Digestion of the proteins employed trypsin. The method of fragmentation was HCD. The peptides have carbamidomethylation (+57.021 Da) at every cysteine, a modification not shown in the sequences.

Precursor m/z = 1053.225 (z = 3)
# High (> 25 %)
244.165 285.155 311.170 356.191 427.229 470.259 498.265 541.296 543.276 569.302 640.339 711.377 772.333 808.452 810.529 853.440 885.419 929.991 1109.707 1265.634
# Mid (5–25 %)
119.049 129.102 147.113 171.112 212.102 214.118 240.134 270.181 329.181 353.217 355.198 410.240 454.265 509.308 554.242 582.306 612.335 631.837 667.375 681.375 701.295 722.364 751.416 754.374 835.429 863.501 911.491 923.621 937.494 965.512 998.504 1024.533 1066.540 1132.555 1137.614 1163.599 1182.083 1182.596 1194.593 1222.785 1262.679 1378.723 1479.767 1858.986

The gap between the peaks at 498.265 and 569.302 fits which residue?
Difference 71.037, in line with alanine (A) (residue mass 71.037).

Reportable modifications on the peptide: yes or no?
Yes, namely carbamylation on the N-terminus.

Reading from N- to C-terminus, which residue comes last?
Lysine, symbol K.

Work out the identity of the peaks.
498.265 (b6), 427.229 (b5), 569.302 (b7), 356.191 (b4), 640.339 (b8), 470.259 (y4), 285.155 (b3), 244.165 (y2), 711.377 (b9), 541.296 (y5), 1265.634 (y12), 808.452 (y8), 171.112 (VA internal), 612.335 (y6), 1194.593 (y11), 129.102 (y1-H2O), 355.198 (y3-H2O), 240.134 (PAA internal), 1066.540 (y10), 1479.767 (y14), 214.118 (b2), 937.494 (y9), 1378.723 (y13), 147.113 (y1), 353.217 (PAAI internal), 911.491 (b11)

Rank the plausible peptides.
[Carbamyl]-AVAAAAAAAVTPAAIAAATTTLAQEEPVAAPEPK, 0.99

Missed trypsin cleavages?
None present.

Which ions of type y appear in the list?
y1, y2, y4, y5, y6, y8, y9, y10, y11, y12, y13 and y14.

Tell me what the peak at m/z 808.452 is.
m/z 808.452 corresponds to y8, i.e. the last 8 residues (PVAAPEPK), charge 1+.